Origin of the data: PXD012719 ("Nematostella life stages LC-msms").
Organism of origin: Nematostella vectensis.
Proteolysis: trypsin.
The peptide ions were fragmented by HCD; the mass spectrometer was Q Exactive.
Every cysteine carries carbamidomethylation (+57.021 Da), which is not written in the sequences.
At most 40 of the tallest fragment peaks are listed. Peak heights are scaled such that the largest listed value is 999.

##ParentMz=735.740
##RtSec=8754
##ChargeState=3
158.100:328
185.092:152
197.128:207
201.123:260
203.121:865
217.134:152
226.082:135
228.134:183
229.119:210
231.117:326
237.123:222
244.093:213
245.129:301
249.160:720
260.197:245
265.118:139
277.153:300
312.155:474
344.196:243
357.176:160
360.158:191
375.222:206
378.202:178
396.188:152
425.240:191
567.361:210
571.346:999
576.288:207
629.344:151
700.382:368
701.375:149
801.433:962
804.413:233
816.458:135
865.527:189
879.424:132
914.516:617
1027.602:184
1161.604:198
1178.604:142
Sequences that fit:
1. YLTTPFVLNELLTEPVDLK (secure, 99%)
Mods: none; Calculated mass: 2204.1980 Da; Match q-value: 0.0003; Taxon: Nematostella vectensis; Precursor neutral mass: 2204.198 Da; Stretches of unproven order: Y1-L2, T4-E10, P15-V16, L18-K19
Assignments: y5 (571.346); y7 (801.433); a2 (249.160); y8 (914.516); int(PVD) (312.155); y6 (700.382); int(PF) (245.129); b2 (277.153); int(DL-CO) (201.123); y2 (260.197); int(PFV) (344.196); int(NE) (244.093); int(DL) (229.119); int(PV) (197.128); y3 (375.222); int(PVDL) (425.240); y9 (1027.602); int(LN) (228.134); b3 (378.202); int(LNE) (357.176); int(PF-CO) (217.134); b10 (1178.604); int(NE-H2O) (226.082)